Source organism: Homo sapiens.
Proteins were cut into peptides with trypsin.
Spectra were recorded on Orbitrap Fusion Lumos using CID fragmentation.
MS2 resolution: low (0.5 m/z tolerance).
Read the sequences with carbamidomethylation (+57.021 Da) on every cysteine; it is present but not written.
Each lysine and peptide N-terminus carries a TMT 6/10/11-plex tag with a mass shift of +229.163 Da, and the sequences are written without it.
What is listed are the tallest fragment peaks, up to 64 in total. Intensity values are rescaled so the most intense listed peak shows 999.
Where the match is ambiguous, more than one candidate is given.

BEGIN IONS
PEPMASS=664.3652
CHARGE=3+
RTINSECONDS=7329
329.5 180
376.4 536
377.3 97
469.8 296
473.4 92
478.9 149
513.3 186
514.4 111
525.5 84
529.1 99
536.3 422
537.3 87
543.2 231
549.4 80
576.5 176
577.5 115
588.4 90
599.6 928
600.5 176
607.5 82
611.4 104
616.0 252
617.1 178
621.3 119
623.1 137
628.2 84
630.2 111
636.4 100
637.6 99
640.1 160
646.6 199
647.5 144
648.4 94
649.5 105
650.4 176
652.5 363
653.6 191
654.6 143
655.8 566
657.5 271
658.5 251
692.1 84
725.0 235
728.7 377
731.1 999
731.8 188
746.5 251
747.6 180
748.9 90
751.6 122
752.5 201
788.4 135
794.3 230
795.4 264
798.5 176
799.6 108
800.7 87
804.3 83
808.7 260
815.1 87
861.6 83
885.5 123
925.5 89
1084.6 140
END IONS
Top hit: VLEQVSAQLEECK (very high, 99%)
Modified residues: only the fixed ones
Calculated mass: 1990.0811 Da
Precursor mass error: -3.7 ppm
Bond coverage: 7 of 12
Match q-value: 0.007
Protein match: Sperm-associated antigen 5 (SPAG5, Q96R06)
Residues: 693-705
Taxon: Homo sapiens
Neutral mass: 1990.074 Da
Interpreted peaks: 376.4 -> y1+, 536.3 -> y2+, 794.3 -> y4+, 798.5 -> b5+, 885.5 -> b6+, 478.9 -> b7++, 1084.6 -> b8+, 599.6 -> b9++, 728.7 -> b11++, 808.7 -> b12++, 377.3 -> y1+ 13C, 537.3 -> y2+ 13C, 799.6 -> b5+ 13C